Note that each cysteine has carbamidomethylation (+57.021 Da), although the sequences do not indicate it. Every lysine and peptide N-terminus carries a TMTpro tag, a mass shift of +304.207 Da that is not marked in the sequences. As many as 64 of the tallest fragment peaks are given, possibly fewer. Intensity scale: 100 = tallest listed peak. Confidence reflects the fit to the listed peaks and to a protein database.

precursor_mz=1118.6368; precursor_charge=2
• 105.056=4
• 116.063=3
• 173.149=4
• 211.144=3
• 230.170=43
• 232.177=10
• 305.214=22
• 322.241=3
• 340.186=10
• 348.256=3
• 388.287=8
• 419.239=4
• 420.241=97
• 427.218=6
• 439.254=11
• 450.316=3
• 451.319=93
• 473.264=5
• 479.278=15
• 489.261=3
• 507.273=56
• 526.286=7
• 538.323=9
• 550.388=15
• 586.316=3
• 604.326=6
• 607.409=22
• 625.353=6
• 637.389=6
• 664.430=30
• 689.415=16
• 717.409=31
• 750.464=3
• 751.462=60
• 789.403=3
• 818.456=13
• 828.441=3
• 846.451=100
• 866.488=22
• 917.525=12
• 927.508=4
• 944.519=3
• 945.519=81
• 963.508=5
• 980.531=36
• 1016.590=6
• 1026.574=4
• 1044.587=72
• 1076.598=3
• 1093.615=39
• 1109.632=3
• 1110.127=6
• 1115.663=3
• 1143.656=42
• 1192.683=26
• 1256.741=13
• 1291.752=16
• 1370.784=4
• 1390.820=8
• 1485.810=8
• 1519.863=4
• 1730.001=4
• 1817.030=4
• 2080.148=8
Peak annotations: 451.319 y1 +K, 550.388 y2 +V, 607.409 y3 +G, 664.430 y4 +G, 751.462 y5 +S, 866.488 y6 +D, 980.531 y7 +N, 1093.615 y8 +L, 1192.683 y9 +V, 1291.752 y10 +V, 1390.820 y11 +V, 1519.863 y12 +E, 1730.001 y14 +PL, 1817.030 y15 +S, 420.241 b1 +D, 507.273 b2 +S, 604.326 b3 +P, 717.409 b4 +L, 846.451 b5 +E, 945.519 b6 +V, 1044.587 b7 +V, 1143.656 b8 +V, 1256.741 b9 +L, 1370.784 b10 +N, 1485.810 b11 +D, 963.508 y7-NH3, 1076.598 y8-NH3, 489.261 b2-H2O, 586.316 b3-H2O, 828.441 b5-H2O, 927.508 b6-H2O, 1026.574 b7-H2O, 479.278 a2, 689.415 a4, 818.456 a5, 917.525 a6, 1016.590 a7, 1115.663 a8, 1109.632 precursor-H2O^2, 1110.127 precursor-NH3^2, 211.144 int(PL), 340.186 int(PLE), 427.218 int(SPLE), 439.254 int(PLEV), 538.323 int(PLEVV), 637.389 int(PLEVVV), 305.214 cleaved tag
Peptide candidates:
  DSPLEVVVLNDSGGVK (confidence 0.99)
Molecular formula: C86[13C]14H168N20[15N]4O32 | Monoisotopic mass: 2235.2608 Da | Precursor error: -0.8 ppm | Bond coverage: 15 of 15 | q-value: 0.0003 | Neutral mass: 2235.259 Da | Order not shown by the fragments: none

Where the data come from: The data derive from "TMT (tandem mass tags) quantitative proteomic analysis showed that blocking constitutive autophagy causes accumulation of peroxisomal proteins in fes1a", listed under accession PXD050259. Species of origin: Arabidopsis thaliana. Sample details: material: seedlings; medium: MS solid medium. The sample was digested using trypsin. Mass spectrometer Q Exactive HF, fragmentation HCD.